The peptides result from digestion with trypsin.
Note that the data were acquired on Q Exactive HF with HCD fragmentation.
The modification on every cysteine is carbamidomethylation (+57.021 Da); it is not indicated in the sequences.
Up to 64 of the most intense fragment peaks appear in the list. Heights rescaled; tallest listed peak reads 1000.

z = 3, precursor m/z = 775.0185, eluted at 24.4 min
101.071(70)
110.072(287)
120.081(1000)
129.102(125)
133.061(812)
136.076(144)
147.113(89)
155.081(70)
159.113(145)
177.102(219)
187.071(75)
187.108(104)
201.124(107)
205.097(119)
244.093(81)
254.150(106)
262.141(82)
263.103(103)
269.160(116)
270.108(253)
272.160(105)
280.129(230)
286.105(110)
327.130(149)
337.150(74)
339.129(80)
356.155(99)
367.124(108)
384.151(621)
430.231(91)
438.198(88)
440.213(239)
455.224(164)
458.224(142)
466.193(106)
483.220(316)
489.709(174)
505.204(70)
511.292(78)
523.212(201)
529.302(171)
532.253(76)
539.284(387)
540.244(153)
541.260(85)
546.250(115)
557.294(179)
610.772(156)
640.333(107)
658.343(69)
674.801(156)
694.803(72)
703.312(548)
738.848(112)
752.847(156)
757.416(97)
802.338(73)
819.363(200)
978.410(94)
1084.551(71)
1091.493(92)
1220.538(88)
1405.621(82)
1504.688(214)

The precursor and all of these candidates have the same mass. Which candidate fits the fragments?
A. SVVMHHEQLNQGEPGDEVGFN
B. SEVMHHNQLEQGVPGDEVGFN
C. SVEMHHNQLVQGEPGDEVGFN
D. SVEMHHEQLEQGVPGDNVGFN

D (SVEMHHEQLEQGVPGDNVGFN). Ion types: b and y; matched: 4 for A, 3 for B, 4 for C and 16 for D.

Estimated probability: 99%
Fragment matches:
120.081 → Imm-F
133.061 → y1
384.151 → int PGDN
703.312 → b12²⁺
483.220 → int PGDNV
110.072 → Imm-H
270.108 → int PGD
280.129 → y2
177.102 → int GF-CO
1504.688 → b13
819.363 → y8
489.709 → b8²⁺
610.772 → b10²⁺
674.801 → b11²⁺
752.847 → b13²⁺
540.244 → int PGDNVG
159.113 → a2
205.097 → int GF
546.250 → b9²⁺
254.150 → int GVP
187.108 → b2
263.103 → y2-NH3
978.410 → b8
1091.493 → b9
1220.538 → b10
1405.621 → b12
337.150 → y3
802.338 → y8-NH3
694.803 → b12-NH3²⁺
101.071 → Imm-Q
155.081 → int PG